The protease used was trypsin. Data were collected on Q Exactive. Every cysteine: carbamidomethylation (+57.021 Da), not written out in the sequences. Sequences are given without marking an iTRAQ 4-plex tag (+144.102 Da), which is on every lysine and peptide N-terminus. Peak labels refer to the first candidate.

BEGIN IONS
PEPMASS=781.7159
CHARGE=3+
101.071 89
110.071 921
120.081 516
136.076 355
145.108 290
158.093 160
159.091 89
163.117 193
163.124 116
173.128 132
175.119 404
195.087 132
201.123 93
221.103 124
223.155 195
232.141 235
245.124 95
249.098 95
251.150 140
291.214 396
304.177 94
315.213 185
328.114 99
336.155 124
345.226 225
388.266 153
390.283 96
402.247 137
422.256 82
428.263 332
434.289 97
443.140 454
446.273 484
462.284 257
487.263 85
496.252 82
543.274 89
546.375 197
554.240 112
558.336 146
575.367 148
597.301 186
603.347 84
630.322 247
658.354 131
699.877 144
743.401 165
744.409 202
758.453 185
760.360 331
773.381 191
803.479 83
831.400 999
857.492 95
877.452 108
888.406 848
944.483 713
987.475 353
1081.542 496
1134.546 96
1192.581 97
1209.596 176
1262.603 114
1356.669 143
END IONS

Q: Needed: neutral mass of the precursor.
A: 2342.126 Da, found by subtracting 1.00728 from the m/z and multiplying the difference by 3.

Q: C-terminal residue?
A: Arginine, written R.

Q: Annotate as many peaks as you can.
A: y1+ = 175.12 | y4+ = 496.25 | y5+ = 597.30 | y6+ = 760.36 | y7+ = 831.40 | y8+ = 944.48 | y9+ = 1081.54 | y10+ = 1209.60 | y11+ = 1356.67 | b1+ = 232.14 | b2+ = 345.23 | b3+ = 446.27 | b5+ = 658.35 | b6+ = 773.38 | b7+ = 888.41 | b8+ = 987.48 | b9+ = 1134.55 | b10+ = 1262.60 | y1-NH3+ = 158.09 | y2-NH3+ = 245.12 | y10-NH3+ = 1192.58 | b3-H2O+ = 428.26 | internal HL-CO = 223.16 | internal HL = 251.15 | internal PDD = 328.11 | internal AYT = 336.16 | internal PDDD = 443.14 | imm(Q) = 101.07 | imm(H) = 110.07 | imm(F) = 120.08 | imm(Y) = 136.08 | whole tag = 145.11

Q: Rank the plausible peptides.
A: SLTPDDDVFQHLAYTYASR, probability 99%

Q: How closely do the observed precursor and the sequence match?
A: Calculated m/z: 781.7173; error: -1.8 ppm.

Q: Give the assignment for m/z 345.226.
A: The peak at m/z 345.226 comes from b2+, that is, the first 2 residues (SL), charge 1+.

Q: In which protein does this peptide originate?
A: Carboxypeptidase M (Cpm, Q80V42), residues 214 to 232.